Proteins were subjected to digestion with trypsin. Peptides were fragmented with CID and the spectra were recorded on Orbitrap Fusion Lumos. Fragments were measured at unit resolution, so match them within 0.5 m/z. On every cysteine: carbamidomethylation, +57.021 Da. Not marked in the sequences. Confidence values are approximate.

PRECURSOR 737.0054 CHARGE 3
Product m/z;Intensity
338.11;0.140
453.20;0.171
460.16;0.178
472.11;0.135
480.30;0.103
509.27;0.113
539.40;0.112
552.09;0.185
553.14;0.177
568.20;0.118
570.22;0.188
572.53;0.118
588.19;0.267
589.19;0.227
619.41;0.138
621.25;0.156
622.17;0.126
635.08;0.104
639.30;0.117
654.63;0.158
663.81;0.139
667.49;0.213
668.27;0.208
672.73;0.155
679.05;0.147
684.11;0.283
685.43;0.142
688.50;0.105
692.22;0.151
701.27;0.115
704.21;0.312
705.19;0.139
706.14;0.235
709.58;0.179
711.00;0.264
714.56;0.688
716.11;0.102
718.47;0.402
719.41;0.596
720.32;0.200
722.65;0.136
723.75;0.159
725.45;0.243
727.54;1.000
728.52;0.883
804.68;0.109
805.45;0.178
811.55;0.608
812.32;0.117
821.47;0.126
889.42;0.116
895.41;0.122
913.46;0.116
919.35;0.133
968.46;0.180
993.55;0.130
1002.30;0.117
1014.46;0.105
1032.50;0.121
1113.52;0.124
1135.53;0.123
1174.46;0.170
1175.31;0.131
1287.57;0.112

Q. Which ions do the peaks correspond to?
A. y3 +YDR = 453.20 | y4 +D = 568.20 | y8 = 968.46 | y12^2 = 684.11 | y13^2 +A = 719.41 | y15^2 +PS = 811.55 | b5 = 460.16 | b6 +Q = 588.19 | b7 +P = 685.43 | b11 = 1014.46 | b12 +V = 1113.52 | b13^2 +Q = 621.25 | b17^2 = 821.47 | b6-H2O = 570.22 | b15-H2O^2 = 727.54

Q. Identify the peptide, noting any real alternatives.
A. STPSSQPSANGVQTEGLDYDR
Conf.: 99%

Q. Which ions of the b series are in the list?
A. b5, b6, b7, b11, b12, b13 and b17.

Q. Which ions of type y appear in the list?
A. y3, y4, y8, y12, y13 and y15.

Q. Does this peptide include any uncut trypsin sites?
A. There are none.